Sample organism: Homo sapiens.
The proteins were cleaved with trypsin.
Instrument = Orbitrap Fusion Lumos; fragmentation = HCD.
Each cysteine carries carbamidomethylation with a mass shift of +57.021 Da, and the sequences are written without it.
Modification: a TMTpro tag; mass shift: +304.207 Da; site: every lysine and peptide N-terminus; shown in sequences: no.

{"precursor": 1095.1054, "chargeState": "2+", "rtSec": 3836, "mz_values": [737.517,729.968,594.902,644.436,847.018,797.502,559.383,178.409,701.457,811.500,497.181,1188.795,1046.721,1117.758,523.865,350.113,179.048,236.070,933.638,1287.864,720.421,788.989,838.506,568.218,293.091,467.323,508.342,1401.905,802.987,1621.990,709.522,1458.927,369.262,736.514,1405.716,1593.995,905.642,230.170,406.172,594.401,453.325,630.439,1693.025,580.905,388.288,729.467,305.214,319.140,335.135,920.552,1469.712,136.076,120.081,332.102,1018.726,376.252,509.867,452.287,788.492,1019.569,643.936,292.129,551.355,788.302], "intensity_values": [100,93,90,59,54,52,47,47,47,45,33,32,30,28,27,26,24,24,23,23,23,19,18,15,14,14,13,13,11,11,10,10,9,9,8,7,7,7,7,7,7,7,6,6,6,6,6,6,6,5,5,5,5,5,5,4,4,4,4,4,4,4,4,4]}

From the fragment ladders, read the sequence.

With a charge of 2+, the precursor at m/z 1095.1054 amounts to 2188.196 Da as a neutral molecule.

y ladder, read from the C-terminal end, beginning with water plus a proton (19.018):
y1 179.048: +160.030 = C(+57.02)
y2 236.070: +57.022 = G
y3 293.091: +57.021 = G
y4 350.113: +57.022 = G
y5 497.181: +147.068 = F
y6 568.218: +71.037 = A
y8 788.302: +220.084 = a gap, perhaps G + Y
Final y -> MH+: 1400.90 = a gap of unknown composition

b ladder from the N-terminus, baseline proton = 1.007:
b1 737.517: +736.510 = K(+304.21) with the terminal +304.21
b3 933.638: +196.121 = a gap, perhaps P + V
b4 1046.721: +113.083 = L/I
b5 1117.758: +71.037 = A
b6 1188.795: +71.037 = A
b7 1287.864: +99.069 = V
b8 1401.905: +114.041 = N
b9 1458.927: +57.022 = G
b10 1621.990: +163.063 = Y
b11 1693.025: +71.035 = A

Result: K[196.121 Da]LAAVNGYAFGGGC, incomplete where a mass is shown. Leu and Ile weigh the same, so both are written L.

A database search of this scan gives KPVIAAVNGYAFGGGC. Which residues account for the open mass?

Gap 196.121 -> PV (196.121)
Peptide mass: 2188.196 Da (calculated).

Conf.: 99%
Explained peaks:
120.081 imm. F
136.076 imm. Y
179.048 y1
236.070 y2
292.129 internal GYA
293.091 y3
305.214 tag ion
319.140 internal FGGG
332.102 y4-H2O
335.135 internal NGY
350.113 y4
406.172 internal NGYA
452.287 internal PVIAA
497.181 y5
551.355 internal PVIAAV
568.218 y6
701.457 b8 2+
709.522 a1
729.968 b9 2+
737.517 b1
788.302 y8
802.987 b10-NH3 2+
811.500 b10 2+
838.506 b11-NH3 2+
847.018 b11 2+
905.642 a3
920.552 b12 2+
933.638 b3
1018.726 a4
1046.721 b4
1117.758 b5
1188.795 b6
1287.864 b7
1401.905 b8
1458.927 b9
1593.995 a10
1621.990 b10
1693.025 b11